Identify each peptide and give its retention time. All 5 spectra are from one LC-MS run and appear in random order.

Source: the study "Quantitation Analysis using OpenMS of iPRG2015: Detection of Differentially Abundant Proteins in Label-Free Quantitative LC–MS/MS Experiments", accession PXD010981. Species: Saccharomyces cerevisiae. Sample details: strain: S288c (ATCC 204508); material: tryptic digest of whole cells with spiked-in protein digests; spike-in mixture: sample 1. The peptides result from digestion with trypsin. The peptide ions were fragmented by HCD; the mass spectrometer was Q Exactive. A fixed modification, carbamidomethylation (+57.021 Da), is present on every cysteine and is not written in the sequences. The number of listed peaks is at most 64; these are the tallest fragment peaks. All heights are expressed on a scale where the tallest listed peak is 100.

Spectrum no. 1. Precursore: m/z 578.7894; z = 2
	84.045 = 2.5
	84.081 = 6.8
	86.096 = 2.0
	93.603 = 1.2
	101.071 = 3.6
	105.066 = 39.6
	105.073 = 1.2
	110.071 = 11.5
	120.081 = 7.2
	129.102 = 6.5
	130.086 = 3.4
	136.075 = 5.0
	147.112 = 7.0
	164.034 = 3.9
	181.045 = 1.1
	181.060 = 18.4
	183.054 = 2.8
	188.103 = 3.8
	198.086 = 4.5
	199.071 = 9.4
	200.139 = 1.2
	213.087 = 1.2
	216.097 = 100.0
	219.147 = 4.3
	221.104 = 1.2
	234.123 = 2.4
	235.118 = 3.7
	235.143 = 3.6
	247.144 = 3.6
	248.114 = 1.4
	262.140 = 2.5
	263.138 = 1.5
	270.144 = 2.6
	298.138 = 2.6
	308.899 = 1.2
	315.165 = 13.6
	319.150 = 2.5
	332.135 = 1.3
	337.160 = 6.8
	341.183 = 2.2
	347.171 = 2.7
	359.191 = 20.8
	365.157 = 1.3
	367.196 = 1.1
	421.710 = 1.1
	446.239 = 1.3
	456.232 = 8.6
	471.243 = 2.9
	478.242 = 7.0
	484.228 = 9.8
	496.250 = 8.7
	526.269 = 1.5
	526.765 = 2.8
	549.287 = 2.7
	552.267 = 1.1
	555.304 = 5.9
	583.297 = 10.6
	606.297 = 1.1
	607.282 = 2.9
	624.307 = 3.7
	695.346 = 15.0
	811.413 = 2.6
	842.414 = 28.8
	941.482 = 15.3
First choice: SQVFAQHPDK
Confidence: almost certain, 99%
Other contenders: -
Ions assigned: 84.045 = imm. Q-NH3 | 84.081 = imm. K-NH3 | 101.071 = imm. Q | 110.071 = imm. H | 120.081 = imm. F | 129.102 = y1-H2O | 130.086 = y1-NH3 | 147.112 = y1 | 188.103 = a2 | 198.086 = b2-H2O | 199.071 = b2-NH3 | 213.087 = int. PD | 216.097 = b2 | 219.147 = int. VF-CO | 235.118 = int. HP | 247.144 = int. VF | 262.140 = y2 | 298.138 = b3-NH3 | 315.165 = b3 | 337.160 = int. AQH | 341.183 = y3-H2O | 347.171 = int. FAQ | 359.191 = y3 | 421.710 = y7²⁺ | 446.239 = int. QVFA | 471.243 = y8²⁺ | 478.242 = y4-H2O | 484.228 = int. FAQH | 496.250 = y4 | 526.269 = y9-H2O²⁺ | 526.765 = y9-NH3²⁺ | 606.297 = y5-H2O | 607.282 = y5-NH3 | 624.307 = y5 | 695.346 = y6 | 842.414 = y7 | 941.482 = y8
Eluted at 25.0 min

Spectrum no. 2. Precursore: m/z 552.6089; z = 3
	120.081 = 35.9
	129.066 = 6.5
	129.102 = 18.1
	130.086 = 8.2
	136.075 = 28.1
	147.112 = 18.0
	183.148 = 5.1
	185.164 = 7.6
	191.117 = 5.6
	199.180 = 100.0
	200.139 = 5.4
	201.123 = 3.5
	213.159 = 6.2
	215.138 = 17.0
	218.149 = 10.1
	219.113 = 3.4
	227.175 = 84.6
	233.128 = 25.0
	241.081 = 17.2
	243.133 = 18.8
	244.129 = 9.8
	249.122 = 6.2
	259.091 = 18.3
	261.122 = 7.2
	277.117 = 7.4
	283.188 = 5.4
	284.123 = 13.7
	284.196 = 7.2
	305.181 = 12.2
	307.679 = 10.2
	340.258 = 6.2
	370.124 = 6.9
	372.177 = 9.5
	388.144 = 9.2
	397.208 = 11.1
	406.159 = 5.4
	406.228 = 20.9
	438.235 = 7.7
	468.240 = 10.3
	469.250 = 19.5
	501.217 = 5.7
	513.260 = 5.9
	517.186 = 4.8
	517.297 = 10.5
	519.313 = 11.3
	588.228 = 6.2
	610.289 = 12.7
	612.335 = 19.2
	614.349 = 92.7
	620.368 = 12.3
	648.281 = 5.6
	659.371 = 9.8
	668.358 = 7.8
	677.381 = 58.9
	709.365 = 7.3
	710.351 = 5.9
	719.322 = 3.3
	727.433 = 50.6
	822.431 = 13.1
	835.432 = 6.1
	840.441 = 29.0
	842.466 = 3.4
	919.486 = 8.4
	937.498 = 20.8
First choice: LEEEFAPYGTITSAK
Confidence: almost certain, 99%
Other contenders: -
Ions assigned: 120.081 = imm. F | 129.102 = y1-H2O | 130.086 = y1-NH3 | 136.075 = imm. Y | 147.112 = y1 | 200.139 = y2-H2O | 201.123 = y2-NH3 | 215.138 = a2 | 218.149 = y2 | 243.133 = b2 | 305.181 = y3 | 372.177 = b3 | 406.159 = int. EEF | 406.228 = y4 | 469.250 = y9²⁺ | 501.217 = b4 | 519.313 = y5 | 648.281 = b5 | 659.371 = y7-H2O | 677.381 = y7 | 719.322 = b6 | 822.431 = y8-H2O | 840.441 = y8 | 919.486 = y9-H2O | 937.498 = y9
Eluted at 70.7 min

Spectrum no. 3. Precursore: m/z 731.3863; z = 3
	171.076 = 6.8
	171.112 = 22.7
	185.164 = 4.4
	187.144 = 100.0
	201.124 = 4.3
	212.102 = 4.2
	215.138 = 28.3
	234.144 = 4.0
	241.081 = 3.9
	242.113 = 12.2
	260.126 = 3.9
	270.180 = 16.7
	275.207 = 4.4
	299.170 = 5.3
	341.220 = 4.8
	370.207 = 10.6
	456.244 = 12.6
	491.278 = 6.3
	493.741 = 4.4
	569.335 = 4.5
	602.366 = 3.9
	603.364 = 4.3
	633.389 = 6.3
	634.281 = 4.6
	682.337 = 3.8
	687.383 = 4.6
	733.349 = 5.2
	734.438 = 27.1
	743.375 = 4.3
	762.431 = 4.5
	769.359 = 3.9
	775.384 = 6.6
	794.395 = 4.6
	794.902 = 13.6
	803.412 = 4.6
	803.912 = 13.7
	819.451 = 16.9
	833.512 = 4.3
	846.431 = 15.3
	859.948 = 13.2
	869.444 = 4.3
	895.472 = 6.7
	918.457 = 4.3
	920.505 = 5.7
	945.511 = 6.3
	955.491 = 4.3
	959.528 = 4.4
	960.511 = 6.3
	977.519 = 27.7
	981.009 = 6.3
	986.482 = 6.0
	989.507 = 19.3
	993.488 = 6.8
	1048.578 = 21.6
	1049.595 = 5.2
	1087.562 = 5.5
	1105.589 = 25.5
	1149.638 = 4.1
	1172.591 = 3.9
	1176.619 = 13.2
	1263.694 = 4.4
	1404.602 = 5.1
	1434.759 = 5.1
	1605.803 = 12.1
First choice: TISTALGNGNNTNTVTTSGLKK
Confidence: almost certain, 99%
Other contenders: -
Ions assigned: 171.112 = int. LG | 187.144 = a2 | 201.124 = int. IS | 215.138 = b2 | 275.207 = y2 | 456.244 = b5-H2O | 569.335 = b6-H2O | 633.389 = y6 | 734.438 = y7 | 794.395 = y16-H2O²⁺ | 794.902 = y16-NH3²⁺ | 803.412 = y16²⁺ | 833.512 = y8 | 859.948 = y17²⁺ | 895.472 = y18²⁺ | 981.009 = y20-NH3²⁺ | 989.507 = y20²⁺ | 1149.638 = y11 | 1263.694 = y12 | 1434.759 = y14 | 1605.803 = y16
Eluted at 51.7 min

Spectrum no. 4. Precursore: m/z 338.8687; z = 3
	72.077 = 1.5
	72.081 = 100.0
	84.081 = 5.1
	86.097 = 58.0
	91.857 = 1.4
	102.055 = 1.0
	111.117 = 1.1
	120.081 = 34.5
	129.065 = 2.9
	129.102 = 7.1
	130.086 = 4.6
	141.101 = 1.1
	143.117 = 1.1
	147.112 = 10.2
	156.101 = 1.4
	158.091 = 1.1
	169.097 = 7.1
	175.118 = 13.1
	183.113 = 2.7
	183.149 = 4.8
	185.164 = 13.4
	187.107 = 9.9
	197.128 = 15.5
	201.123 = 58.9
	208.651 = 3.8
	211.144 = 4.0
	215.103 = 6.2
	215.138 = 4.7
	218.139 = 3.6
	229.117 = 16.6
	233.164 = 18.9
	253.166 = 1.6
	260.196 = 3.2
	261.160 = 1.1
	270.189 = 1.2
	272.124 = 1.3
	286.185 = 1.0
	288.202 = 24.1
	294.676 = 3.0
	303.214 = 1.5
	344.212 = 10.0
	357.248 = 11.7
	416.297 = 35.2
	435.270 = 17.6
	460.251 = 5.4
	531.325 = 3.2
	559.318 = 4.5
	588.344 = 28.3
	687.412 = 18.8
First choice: VDIVGDIRK
Confidence: almost certain, 99%
Other contenders: -
Ions assigned: 72.081 = imm. V | 84.081 = imm. K-NH3 | 86.097 = imm. L/I | 129.102 = y1-H2O | 130.086 = y1-NH3 | 147.112 = y1 | 187.107 = a2 | 201.123 = int. DI-CO | 208.651 = y3²⁺ | 215.103 = b2 | 229.117 = int. DI | 270.189 = int. IR | 272.124 = int. VGD | 286.185 = y2-NH3 | 294.676 = y5²⁺ | 303.214 = y2 | 344.212 = y6²⁺ | 416.297 = y3 | 531.325 = y4 | 588.344 = y5 | 687.412 = y6
Eluted at 47.8 min

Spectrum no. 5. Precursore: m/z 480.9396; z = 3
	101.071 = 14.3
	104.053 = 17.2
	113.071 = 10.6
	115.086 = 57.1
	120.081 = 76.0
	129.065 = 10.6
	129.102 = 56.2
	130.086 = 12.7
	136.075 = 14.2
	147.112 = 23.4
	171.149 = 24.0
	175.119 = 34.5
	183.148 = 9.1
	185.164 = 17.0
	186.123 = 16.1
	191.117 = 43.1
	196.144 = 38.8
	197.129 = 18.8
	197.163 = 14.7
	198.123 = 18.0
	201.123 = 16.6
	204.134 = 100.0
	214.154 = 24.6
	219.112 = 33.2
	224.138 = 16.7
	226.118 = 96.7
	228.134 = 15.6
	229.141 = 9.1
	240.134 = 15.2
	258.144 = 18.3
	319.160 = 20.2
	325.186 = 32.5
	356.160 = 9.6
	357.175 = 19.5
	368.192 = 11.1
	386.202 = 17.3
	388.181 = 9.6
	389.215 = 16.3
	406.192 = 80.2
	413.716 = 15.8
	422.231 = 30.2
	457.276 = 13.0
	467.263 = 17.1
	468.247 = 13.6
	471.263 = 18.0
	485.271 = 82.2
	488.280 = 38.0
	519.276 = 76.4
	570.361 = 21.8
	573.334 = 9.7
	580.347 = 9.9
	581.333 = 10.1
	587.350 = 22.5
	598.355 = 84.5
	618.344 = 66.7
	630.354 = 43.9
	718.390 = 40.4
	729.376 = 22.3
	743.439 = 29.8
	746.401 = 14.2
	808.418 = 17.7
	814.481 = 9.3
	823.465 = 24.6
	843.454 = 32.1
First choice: KEQVIPQVISDGK
Confidence: almost certain, 99%
Other contenders: -
Ions assigned: 101.071 = imm. Q | 129.102 = y1-H2O | 130.086 = y1-NH3 | 147.112 = y1 | 186.123 = y2-H2O | 198.123 = int. PQ-CO | 201.123 = int. IS | 204.134 = y2 | 226.118 = int. PQ | 228.134 = int. QV | 240.134 = b2-H2O | 258.144 = b2 | 319.160 = y3 | 325.186 = int. PQV | 357.175 = int. EQV | 368.192 = b3-H2O | 386.202 = b3 | 388.181 = y4-H2O | 406.192 = y4 | 413.716 = y8-NH3²⁺ | 422.231 = y8²⁺ | 457.276 = a4 | 467.263 = b4-H2O | 468.247 = b4-NH3 | 485.271 = b4 | 519.276 = y5 | 570.361 = a5 | 580.347 = b5-H2O | 581.333 = b5-NH3 | 598.355 = b5 | 618.344 = y6 | 729.376 = y7-NH3 | 746.401 = y7 | 823.465 = b7 | 843.454 = y8
Eluted at 54.4 min